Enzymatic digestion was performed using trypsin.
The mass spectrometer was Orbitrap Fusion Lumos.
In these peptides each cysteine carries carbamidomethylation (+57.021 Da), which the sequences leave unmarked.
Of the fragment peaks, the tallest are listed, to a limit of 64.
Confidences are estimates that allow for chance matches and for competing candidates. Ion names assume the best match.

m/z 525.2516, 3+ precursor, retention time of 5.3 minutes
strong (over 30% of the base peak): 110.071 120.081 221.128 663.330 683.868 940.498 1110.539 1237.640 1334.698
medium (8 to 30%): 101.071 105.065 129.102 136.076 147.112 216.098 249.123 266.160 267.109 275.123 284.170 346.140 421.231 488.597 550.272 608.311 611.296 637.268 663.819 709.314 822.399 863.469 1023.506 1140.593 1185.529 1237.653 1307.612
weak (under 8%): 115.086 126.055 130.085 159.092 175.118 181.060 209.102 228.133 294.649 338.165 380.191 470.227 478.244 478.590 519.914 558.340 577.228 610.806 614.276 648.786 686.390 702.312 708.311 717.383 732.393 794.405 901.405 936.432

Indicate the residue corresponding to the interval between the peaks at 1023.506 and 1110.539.
Subtraction gives 87.033, which matches the residue mass of serine (S) (87.032).

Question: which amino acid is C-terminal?
Lysine [K].

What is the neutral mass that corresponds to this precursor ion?
First m/z − 1.00728, then × 3: 1572.733 Da.

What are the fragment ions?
{"y1": 147.112, "y2": 284.170, "y3": 421.231, "y4": 550.272, "y7": 863.469, "y8": 1023.506, "y9": 1110.539, "b2": 249.123, "y1-H2O": 129.102, "y1-NH3": 130.085, "y2-H2O": 266.160, "y10-H2O²⁺": 610.806, "y10-NH3²⁺": 611.296, "y11-H2O": 1307.612, "b11-NH3²⁺": 637.268, "a2": 221.128, "internal LEH": 380.191, "imm. Q": 101.071, "imm. H": 110.071, "imm. F": 120.081}

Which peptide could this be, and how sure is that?
TFSQSCSLLEHHK (0.99)

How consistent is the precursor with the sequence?
Calc. m/z 525.2524, error -1.6 ppm.